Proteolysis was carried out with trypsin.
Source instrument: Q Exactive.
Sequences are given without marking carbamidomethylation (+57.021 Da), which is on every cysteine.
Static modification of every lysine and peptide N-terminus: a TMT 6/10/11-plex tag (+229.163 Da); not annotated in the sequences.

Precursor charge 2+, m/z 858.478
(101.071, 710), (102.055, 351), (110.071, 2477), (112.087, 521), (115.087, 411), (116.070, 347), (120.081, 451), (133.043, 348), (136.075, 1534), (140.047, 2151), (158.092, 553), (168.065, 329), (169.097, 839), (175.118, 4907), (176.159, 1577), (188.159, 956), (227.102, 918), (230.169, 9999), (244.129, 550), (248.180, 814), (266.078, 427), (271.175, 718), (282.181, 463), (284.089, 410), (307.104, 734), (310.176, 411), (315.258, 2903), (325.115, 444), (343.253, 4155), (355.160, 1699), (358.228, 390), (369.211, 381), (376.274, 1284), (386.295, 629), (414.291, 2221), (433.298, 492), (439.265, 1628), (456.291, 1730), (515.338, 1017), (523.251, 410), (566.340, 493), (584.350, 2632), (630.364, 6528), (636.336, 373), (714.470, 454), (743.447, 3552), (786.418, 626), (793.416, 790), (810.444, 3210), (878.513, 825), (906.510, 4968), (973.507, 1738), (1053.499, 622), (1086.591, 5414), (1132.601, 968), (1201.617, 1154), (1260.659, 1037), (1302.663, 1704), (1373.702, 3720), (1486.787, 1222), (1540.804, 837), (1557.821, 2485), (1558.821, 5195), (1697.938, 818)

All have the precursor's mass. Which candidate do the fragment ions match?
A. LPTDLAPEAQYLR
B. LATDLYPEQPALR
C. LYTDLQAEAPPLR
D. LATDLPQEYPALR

B (LATDLYPEQPALR). Tally of matched b and y ions: 3 for A, 17 for B, 3 for C and 13 for D.

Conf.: high
What each peak is: 101.071 (imm(Q)), 102.055 (imm(E)), 112.087 (imm(R-17)), 136.075 (imm(Y)), 158.092 (y1-17), 169.097 (int PA), 175.118 (y1), 227.102 (int PE), 230.169 (whole tag), 271.175 (y2-17), 282.181 (int PAL), 315.258 (a1), 343.253 (b1), 355.160 (int PEQ), 386.295 (a2), 414.291 (b2), 439.265 (y4-17), 456.291 (y4), 515.338 (b3), 523.251 (int PEQPA), 584.350 (y5), 630.364 (b4), 636.336 (int PEQPAL), 743.447 (b5), 793.416 (y7-17), 810.444 (y7), 878.513 (a6), 906.510 (b6), 973.507 (y8), 1086.591 (y9), 1132.601 (b8), 1201.617 (y10), 1260.659 (b9), 1302.663 (y11), 1373.702 (y12)